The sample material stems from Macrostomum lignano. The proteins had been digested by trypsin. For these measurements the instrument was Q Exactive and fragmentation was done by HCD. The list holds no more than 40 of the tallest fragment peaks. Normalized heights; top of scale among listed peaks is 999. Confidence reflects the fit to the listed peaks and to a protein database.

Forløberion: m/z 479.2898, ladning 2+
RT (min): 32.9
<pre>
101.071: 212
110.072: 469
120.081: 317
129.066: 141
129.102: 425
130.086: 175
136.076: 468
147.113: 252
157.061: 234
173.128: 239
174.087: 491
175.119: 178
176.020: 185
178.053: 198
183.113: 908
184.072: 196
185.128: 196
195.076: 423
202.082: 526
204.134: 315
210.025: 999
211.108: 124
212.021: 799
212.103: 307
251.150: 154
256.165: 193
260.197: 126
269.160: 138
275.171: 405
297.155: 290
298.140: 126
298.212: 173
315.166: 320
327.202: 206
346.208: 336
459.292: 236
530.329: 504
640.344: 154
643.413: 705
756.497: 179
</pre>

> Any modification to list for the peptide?
No, there is none to report.

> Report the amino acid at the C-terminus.
K, lysine.

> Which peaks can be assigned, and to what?
y1 (147.113), y2 (204.134), y3 (275.171), y4 (346.208), y5 (459.292), y6 (530.329), y7 (643.413), y8 (756.497), b2 (202.082), b3 (315.166), y1-H2O (129.102), y1-NH3 (130.086), b2-H2O (184.072), b3-H2O (297.155), b3-NH3 (298.140), a2 (174.087), ALA internal (256.165), IIA internal (298.212), ALAA internal (327.202)

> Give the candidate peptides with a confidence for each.
NSIIALAAGK
Probability: 0.99

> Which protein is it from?
Large ribosomal subunit protein eL14 (A0A1I8HNV9), residues 121 to 130; the same sequence is also encoded elsewhere (other genes: 2).

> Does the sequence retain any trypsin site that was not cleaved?
No site was missed.